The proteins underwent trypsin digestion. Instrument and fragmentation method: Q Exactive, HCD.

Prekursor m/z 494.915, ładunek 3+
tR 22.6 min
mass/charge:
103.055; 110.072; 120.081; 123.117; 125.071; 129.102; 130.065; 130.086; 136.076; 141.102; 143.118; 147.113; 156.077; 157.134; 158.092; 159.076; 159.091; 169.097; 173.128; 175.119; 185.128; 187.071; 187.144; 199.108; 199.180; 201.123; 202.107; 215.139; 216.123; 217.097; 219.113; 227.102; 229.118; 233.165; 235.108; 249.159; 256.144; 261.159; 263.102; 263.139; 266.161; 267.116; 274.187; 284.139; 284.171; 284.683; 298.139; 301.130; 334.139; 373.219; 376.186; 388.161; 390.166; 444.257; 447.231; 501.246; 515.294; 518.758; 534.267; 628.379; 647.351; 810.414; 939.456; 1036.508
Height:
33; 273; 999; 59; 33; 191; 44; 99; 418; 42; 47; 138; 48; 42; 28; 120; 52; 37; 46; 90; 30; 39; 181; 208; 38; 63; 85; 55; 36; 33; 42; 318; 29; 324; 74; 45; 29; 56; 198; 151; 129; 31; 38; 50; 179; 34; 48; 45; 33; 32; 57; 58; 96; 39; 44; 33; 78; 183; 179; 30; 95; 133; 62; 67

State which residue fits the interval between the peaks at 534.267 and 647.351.
Spacing 113.084 -> leucine or isoleucine (L/I), residue mass 113.084.

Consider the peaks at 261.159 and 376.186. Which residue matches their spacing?
Measured gap 115.027 versus residue mass 115.027: a match to aspartate (D).

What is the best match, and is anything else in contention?
LFDAPEYISYHK
Chance of being right: 0.99

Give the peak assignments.
110.072: immonium H | 120.081: immonium F | 129.102: y1-H2O | 130.086: y1-NH3 | 136.076: immonium Y | 141.102: int(AP-CO) | 147.113: y1 | 159.076: int(DA-CO) | 169.097: int(AP) | 173.128: int(IS-CO) | 187.071: int(DA) | 199.108: int(PE-CO) | 201.123: int(IS) | 227.102: int(PE) | 233.165: a2 | 235.108: int(FD-CO) | 261.159: b2 | 263.102: int(FD) | 266.161: y2-H2O | 284.171: y2 | 298.139: int(APE) | 301.130: int(YH) | 334.139: int(FDA) | 376.186: b3 | 388.161: int(SYH) | 390.166: int(PEY) | 501.246: int(ISYH) | 518.758: y8²⁺ | 534.267: y4 | 647.351: y5 | 810.414: y6 | 939.456: y7

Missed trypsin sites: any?
It has none.

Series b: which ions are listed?
b2 and b3.